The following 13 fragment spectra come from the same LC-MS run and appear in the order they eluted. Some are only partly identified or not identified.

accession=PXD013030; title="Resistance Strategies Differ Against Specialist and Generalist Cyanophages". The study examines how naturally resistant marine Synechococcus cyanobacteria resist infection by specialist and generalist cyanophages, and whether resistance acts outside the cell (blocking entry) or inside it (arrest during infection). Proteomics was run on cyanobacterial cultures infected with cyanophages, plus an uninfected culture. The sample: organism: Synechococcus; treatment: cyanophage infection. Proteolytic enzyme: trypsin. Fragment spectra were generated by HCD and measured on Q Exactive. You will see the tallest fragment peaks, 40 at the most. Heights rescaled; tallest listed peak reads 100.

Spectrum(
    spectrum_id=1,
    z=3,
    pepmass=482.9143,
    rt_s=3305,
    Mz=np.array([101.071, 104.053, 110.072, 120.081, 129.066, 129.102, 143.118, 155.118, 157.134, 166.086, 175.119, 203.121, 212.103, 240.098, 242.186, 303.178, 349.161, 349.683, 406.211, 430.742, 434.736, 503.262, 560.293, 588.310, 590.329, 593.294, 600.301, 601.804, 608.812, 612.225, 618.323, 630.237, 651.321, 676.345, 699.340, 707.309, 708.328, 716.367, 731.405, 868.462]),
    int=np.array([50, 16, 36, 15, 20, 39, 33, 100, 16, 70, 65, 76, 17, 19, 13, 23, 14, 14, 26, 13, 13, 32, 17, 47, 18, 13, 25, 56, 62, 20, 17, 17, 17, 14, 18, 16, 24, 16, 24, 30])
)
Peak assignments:
| m/z | ion |
|---|---|
| 203.121 | a2 |
| 175.119 | y1 |
| 608.812 | y10^2+ |
| 101.071 | Imm-Q |
| 110.072 | Imm-H |
| 503.262 | y8^2+ |
| 868.462 | y7 |
| 406.211 | y10^3+ |
| 731.405 | y6 |
| 560.293 | y9^2+ |
| 618.323 | y5 |
| 104.053 | Imm-M |
| 349.161 | int PNH |
| 434.736 | y7^2+ |
Proposed peptide: VMPNHHLS(fo)QTVR (tentative) / VMPNHHLSQT(fo)VR (doubtful)
The fragments leave the site open.
Neutral mass: 1445.721 Da

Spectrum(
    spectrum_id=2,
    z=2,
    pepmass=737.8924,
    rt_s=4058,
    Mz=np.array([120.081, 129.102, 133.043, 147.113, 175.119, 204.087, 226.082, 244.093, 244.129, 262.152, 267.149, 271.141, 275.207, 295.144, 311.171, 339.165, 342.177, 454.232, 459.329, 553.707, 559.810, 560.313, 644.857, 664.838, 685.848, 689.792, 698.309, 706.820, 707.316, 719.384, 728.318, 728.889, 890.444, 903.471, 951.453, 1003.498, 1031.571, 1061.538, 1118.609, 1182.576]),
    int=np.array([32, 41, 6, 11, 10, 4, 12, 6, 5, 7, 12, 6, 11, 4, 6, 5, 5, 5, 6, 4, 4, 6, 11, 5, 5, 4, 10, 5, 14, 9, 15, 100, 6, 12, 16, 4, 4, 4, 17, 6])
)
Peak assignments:
| m/z | ion |
|---|---|
| 728.889 | p-H2O^2+ |
| 129.102 | y1-H2O |
| 1118.609 | y10 |
| 226.082 | b2-H2O |
| 903.471 | y8 |
| 275.207 | y2 |
| 147.113 | y1 |
| 644.857 | y12^2+ |
| 244.093 | b2 |
| 459.329 | y4 |
| 244.129 | int KD |
| 339.165 | b3-H2O |
| 664.838 | b12^2+ |
| 559.810 | y10^2+ |
| 1031.571 | y9 |
Proposed peptide: E(cam)GISKDEAEALKK (leaning) / (cam)-EGISKDEAEALKK (doubtful)
The fragments leave the site open.
Neutral mass: 1473.770 Da

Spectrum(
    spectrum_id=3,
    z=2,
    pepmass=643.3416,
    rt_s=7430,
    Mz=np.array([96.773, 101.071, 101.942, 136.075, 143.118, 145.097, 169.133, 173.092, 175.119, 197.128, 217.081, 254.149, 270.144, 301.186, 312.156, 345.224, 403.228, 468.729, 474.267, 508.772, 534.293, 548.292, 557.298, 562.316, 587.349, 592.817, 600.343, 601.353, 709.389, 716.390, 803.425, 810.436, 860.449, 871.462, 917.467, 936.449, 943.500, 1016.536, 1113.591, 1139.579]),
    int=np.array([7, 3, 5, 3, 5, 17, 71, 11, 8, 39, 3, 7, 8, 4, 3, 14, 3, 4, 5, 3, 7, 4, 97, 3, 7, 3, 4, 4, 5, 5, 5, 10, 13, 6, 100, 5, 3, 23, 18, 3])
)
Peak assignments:
| m/z | ion |
|---|---|
| 917.467 | y9 |
| 557.298 | y11^2+ |
| 169.133 | int PV-CO |
| 197.128 | int PV |
| 1016.536 | y10 |
| 1113.591 | y11 |
| 145.097 | a2 |
| 860.449 | y8 |
| 173.092 | b2 |
| 270.144 | b3 |
| 175.119 | y1 |
| 254.149 | int PVG |
| 587.349 | y5 |
| 803.425 | y7 |
| 716.390 | y6 |
| 474.267 | y4 |
| 548.292 | y11-H2O^2+ |
| 592.817 | y12^2+ |
| 508.772 | y10^2+ |
| 403.228 | y3 |
| 217.081 | int SE |
Proposed peptide: TAPVGGSELAS(fo)LR (fairly confident)
Matched intensity: 82%
Neutral mass: 1284.669 Da

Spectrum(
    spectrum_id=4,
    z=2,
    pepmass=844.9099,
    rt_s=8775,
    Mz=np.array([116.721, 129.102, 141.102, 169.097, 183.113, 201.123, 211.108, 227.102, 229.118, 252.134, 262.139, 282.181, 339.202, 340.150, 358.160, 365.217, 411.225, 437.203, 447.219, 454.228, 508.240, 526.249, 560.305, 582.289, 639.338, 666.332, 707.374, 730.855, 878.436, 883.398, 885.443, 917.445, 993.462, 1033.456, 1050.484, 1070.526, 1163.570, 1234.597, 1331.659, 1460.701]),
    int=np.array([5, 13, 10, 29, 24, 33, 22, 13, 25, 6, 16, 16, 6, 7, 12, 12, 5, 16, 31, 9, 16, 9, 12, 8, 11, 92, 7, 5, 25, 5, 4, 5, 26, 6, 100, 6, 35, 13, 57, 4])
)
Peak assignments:
| m/z | ion |
|---|---|
| 1050.484 | y10 |
| 666.332 | y13^2+ |
| 1331.659 | y13 |
| 1163.570 | y11 |
| 201.123 | a2 |
| 447.219 | y4 |
| 169.097 | int PA |
| 993.462 | y9 |
| 878.436 | y8 |
| 229.118 | b2 |
| 211.108 | b2-H2O |
| 437.203 | b4-H2O |
| 282.181 | int PAL |
| 508.240 | b5-H2O |
| 262.139 | y2 |
| 227.102 | int EP |
| 1234.597 | y12 |
| 560.305 | y5 |
| 358.160 | b3 |
| 639.338 | b6 |
| 141.102 | int PA-CO |
| 526.249 | b5 |
| 454.228 | int PALGN(deam) |
| 582.289 | y11^2+ |
| 707.374 | y6 |
| 340.150 | b3-H2O |
| 339.202 | int PALG |
| 1033.456 | y10-NH3 |
| 411.225 | int EPAL |
| 730.855 | y14^2+ |
| 1460.701 | y14 |
Proposed peptide: EVEPALGN(deam)GNFLGQKD (confident)
Matched intensity: 89%
Neutral mass: 1687.805 Da

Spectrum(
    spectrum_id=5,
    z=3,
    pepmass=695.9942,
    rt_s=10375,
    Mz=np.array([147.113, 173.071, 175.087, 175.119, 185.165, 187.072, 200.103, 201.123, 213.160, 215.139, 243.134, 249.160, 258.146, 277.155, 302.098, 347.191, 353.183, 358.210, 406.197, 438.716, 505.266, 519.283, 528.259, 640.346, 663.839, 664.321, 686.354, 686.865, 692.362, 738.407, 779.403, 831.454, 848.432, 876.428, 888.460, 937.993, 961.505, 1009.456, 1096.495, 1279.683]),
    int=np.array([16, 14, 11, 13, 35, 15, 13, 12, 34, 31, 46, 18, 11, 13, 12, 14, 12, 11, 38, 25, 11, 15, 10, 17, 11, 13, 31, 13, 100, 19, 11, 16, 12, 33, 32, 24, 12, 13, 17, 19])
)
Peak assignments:
| m/z | ion |
|---|---|
| 692.362 | y6 |
| 243.134 | b2 |
| 406.197 | b3 |
| 185.165 | int IV-CO |
| 213.160 | int IV |
| 876.428 | y7-H2O |
| 215.139 | a2 |
| 438.716 | y7-H2O^2+ |
| 249.160 | int YI-CO |
| 1096.495 | y9 |
| 147.113 | y1 |
| 519.283 | b4 |
| 347.191 | y3 |
| 277.155 | int YI |
| 1009.456 | y8 |
| 302.098 | int EDG |
| 505.266 | int EYIV |
| 258.146 | y2-H2O |
Proposed peptide: IEYIVEDGASDW(ox)PTFAEK (tentative)
Neutral mass: 2084.961 Da

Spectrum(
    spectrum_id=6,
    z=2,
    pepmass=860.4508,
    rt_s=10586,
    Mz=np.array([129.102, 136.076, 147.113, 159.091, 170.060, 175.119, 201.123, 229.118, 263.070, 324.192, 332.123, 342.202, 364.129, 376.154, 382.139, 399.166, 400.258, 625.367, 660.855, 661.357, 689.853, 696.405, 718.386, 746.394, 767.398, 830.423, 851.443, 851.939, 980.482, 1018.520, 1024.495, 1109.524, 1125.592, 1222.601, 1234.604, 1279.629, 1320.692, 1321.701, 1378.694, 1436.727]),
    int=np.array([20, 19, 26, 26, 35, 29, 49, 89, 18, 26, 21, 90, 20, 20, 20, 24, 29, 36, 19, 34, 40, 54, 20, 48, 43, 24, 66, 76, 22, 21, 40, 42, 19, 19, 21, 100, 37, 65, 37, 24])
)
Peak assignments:
| m/z | ion |
|---|---|
| 1279.629 | y12 |
| 342.202 | b3 |
| 229.118 | b2 |
| 851.939 | p-NH3^2+ |
| 851.443 | p-H2O^2+ |
| 696.405 | y7 |
| 201.123 | a2 |
| 746.394 | y14^2+ |
| 1109.524 | y10 |
| 1024.495 | b9 |
| 689.853 | y13^2+ |
| 1378.694 | y13 |
| 625.367 | y6 |
| 400.258 | y4 |
| 324.192 | b3-H2O |
| 147.113 | y1 |
| 129.102 | y1-H2O |
| 1222.601 | y11 |
Proposed peptide: EVLVGIEFDAPQGPVK with a sodium ion in place of a proton (+21.982 Da) (unlocalised) (fairly confident)
Neutral mass: 1718.887 Da

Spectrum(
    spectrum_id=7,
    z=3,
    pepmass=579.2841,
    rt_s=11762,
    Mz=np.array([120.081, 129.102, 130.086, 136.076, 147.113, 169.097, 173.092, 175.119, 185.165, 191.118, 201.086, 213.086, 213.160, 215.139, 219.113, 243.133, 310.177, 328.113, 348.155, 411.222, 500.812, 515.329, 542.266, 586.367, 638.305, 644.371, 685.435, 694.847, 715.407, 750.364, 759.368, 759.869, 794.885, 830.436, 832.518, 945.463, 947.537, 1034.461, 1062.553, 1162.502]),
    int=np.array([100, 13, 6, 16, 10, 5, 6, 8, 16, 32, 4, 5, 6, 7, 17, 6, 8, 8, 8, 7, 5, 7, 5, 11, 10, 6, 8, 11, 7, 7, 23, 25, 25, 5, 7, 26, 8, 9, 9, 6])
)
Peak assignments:
| m/z | ion |
|---|---|
| 120.081 | Imm-F |
| 191.118 | a2 |
| 794.885 | y14^2+ |
| 759.869 | y13^2+ isotope |
| 759.368 | y13^2+ |
| 219.113 | b2 |
| 136.076 | Imm-Y |
| 129.102 | y1-H2O |
| 694.847 | y12^2+ |
| 147.113 | y1 |
| 638.305 | y11^2+ |
| 1034.461 | y9 |
| 310.177 | y2 |
| 348.155 | b3 |
| 215.139 | int EL-CO |
| 750.364 | y13-H2O^2+ |
| 411.222 | y3 |
| 243.133 | int EL |
| 173.092 | int AE-CO |
| 130.086 | y1-NH3 |
| 542.266 | y4 |
| 201.086 | int AE |
Proposed peptide: FAELIQAADNVMTYK with a sodium ion in place of a proton (+21.982 Da); the site is not settled (fairly confident)
Neutral mass: 1734.830 Da

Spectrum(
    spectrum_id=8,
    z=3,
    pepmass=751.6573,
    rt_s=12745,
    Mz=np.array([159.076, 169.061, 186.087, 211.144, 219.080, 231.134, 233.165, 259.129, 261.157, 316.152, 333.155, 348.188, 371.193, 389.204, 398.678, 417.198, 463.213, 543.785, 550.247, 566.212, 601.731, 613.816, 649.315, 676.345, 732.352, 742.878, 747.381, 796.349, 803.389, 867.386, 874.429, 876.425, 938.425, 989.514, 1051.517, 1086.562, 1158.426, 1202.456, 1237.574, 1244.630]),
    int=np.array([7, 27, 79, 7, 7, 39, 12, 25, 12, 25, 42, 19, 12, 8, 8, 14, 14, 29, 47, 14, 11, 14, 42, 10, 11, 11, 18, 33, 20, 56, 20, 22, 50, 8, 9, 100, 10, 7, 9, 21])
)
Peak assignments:
| m/z | ion |
|---|---|
| 186.087 | b2 |
| 867.386 | y8 |
| 938.425 | y9 |
| 550.247 | y5 |
| 333.155 | b3 |
| 649.315 | y6 |
| 796.349 | y7 |
| 169.061 | b2-NH3 |
| 316.152 | y6-H2O^2+ |
| 874.429 | y9-CH4SO |
| 803.389 | y8-CH4SO |
| 348.188 | y3 |
| 463.213 | y4 |
| 261.157 | y2 |
| 371.193 | int DALA |
| 732.352 | y7-CH4SO |
| 1051.517 | y10 |
| 1237.574 | y12 |
| 389.204 | int ISTS |
| 398.678 | y7^2+ |
| 1202.456 | b11 |
| 219.080 | int AM(ox) |
Proposed peptide: GQFISTSEIDALAAM(ox)VSDSNK + an iron(III) ion in place of three protons (+52.911 Da) (site open) (fairly confident)
Neutral mass: 2251.950 Da

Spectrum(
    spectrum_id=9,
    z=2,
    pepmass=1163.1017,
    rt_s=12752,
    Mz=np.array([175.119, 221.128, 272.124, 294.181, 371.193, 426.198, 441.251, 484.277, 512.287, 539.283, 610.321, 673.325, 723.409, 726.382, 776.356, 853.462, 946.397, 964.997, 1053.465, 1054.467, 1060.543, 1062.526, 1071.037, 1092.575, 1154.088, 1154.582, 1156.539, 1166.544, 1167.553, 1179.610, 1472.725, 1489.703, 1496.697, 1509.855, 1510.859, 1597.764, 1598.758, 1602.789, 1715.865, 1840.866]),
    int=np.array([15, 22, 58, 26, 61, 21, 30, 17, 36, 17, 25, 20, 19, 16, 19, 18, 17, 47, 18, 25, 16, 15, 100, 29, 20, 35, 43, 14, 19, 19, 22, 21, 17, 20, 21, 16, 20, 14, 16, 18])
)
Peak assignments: no assignments
Proposed peptide: no peptide assigned
Neutral mass: 2324.189 Da

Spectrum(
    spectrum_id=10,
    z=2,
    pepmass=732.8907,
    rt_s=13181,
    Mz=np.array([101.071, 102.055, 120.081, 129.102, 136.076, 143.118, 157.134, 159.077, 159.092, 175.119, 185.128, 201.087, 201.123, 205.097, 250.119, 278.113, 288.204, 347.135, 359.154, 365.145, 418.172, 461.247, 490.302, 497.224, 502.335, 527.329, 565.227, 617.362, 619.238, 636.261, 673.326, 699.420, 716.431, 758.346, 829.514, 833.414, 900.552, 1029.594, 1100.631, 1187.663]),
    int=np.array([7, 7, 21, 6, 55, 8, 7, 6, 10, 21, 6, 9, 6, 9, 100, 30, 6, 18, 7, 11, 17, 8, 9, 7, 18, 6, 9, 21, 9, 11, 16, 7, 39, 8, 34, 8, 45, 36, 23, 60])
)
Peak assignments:
| m/z | ion |
|---|---|
| 250.119 | a2 |
| 1187.663 | y11 |
| 136.076 | Imm-Y |
| 900.552 | y8 |
| 716.431 | y6 |
| 1029.594 | y9 |
| 829.514 | y7 |
| 278.113 | b2 |
| 1100.631 | y10 |
| 617.362 | y5 |
| 175.119 | y1 |
| 502.335 | y4 |
| 347.135 | b3-H2O |
| 418.172 | b4-H2O |
| 365.145 | b3 |
| 636.261 | b6 |
| 201.087 | int AE |
| 565.227 | b5 |
| 157.134 | int AI-CO |
| 359.154 | int SAEA |
| 102.055 | Imm-E |
| 159.077 | int SA |
| 185.128 | int AI |
| 288.204 | y2 |
Proposed peptide: (cam)-GYSAEAIVDTILR (tentative)
Neutral mass: 1463.767 Da

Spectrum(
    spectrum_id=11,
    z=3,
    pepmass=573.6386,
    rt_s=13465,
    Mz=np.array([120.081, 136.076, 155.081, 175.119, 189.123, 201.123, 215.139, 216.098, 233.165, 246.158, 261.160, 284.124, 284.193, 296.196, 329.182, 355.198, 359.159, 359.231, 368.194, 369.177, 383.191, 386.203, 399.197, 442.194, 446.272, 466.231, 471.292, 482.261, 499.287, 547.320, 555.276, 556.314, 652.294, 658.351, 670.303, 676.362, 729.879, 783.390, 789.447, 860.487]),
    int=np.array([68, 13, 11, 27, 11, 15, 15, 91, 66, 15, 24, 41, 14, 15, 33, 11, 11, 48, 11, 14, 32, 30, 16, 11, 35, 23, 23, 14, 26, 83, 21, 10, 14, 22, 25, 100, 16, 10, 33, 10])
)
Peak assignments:
| m/z | ion |
|---|---|
| 676.362 | y6 |
| 547.320 | y5 |
| 120.081 | Imm-F |
| 233.165 | a2 |
| 284.124 | int PGE |
| 446.272 | y4 |
| 789.447 | y7 |
| 383.191 | int PGEV |
| 175.119 | y1 |
| 261.160 | b2 |
| 658.351 | y6-H2O |
| 729.879 | y14^2+ |
| 201.123 | int VT |
| 246.158 | y2 |
| 155.081 | int PG |
| 860.487 | y8 |
Proposed peptide: FLPGEVTS(fo)AIETSLAR (tentative) / FLPGEVT(fo)SAIETSLAR (doubtful)
The fragments leave the site open.
Neutral mass: 1717.894 Da

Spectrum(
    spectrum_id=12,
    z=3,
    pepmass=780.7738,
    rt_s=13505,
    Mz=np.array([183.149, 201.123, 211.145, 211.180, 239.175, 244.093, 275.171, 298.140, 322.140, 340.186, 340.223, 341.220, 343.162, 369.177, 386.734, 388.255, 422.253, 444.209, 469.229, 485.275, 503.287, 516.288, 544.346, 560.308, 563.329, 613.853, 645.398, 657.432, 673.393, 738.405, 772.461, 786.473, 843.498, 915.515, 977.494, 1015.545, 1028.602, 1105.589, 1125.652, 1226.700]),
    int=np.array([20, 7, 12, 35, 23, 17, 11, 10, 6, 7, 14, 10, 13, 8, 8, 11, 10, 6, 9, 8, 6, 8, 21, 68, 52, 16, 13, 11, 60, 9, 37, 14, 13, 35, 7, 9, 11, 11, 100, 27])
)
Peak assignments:
| m/z | ion |
|---|---|
| 1125.652 | y11 |
| 560.308 | b5 |
| 673.393 | b6 |
| 563.329 | y11^2+ |
| 772.461 | b7 |
| 915.515 | y9 |
| 211.180 | a2 |
| 1226.700 | y12 |
| 239.175 | b2 |
| 544.346 | y6 |
| 183.149 | int PI-CO |
| 244.093 | int AGD |
| 613.853 | y12^2+ |
| 786.473 | y8 |
| 340.223 | b3 |
| 843.498 | b8 |
| 343.162 | int VAGD |
| 645.398 | a6 |
| 211.145 | int PI |
| 388.255 | y4 |
| 657.432 | y7 |
| 1028.602 | y10 |
| 275.171 | y3 |
| 341.220 | int GIVA |
| 469.229 | int PIEE |
| 1015.545 | b10 |
| 485.275 | b4-H2O |
| 201.123 | y2-NH3 |
| 340.186 | int PIE |
| 322.140 | int TYG |
| 503.287 | b4 |
Proposed peptide: (+26)-LVTYGIVAGDVTPIEEIGVIGAK (fairly confident)
Matched intensity: 90%
Neutral mass: 2339.300 Da

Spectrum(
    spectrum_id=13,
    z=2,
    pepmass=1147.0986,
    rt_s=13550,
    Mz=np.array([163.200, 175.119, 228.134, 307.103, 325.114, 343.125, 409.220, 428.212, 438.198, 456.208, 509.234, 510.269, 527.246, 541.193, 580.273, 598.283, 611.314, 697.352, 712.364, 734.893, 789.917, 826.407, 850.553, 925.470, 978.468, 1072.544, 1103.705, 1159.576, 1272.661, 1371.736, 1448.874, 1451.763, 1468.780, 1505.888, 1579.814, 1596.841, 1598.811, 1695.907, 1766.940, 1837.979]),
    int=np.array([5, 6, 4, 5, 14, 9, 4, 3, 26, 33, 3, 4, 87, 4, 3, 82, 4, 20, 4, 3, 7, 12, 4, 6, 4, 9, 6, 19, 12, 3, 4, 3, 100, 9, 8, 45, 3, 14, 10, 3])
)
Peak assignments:
| m/z | ion |
|---|---|
| 1468.780 | y13 |
| 527.246 | b6 |
| 598.283 | b7 |
| 1596.841 | y14 |
| 456.208 | b5 |
| 438.198 | b5-H2O |
| 697.352 | b8 |
| 1159.576 | y10 |
| 325.114 | b4-H2O |
| 1695.907 | y15 |
| 1272.661 | y11 |
| 826.407 | y7 |
| 1766.940 | y16 |
| 343.125 | b4 |
| 1072.544 | y9 |
| 1579.814 | y14-NH3 |
| 789.917 | y14-H2O^2+ |
| 925.470 | y8 |
| 175.119 | y1 |
| 611.314 | y5 |
| 510.269 | y4 |
| 409.220 | y3 |
| 712.364 | y6 |
| 228.134 | int VQ |
| 734.893 | y13^2+ |
| 580.273 | b7-H2O |
| 1837.979 | y17 |
| 428.212 | a5 |
| 509.234 | b6-H2O |
| 1451.763 | y13-NH3 |
| 1371.736 | y12 |
Proposed peptide: AN(-nh3)SSLAAVQPVLSFVNTTTSFR (leaning)
Neutral mass: 2292.183 Da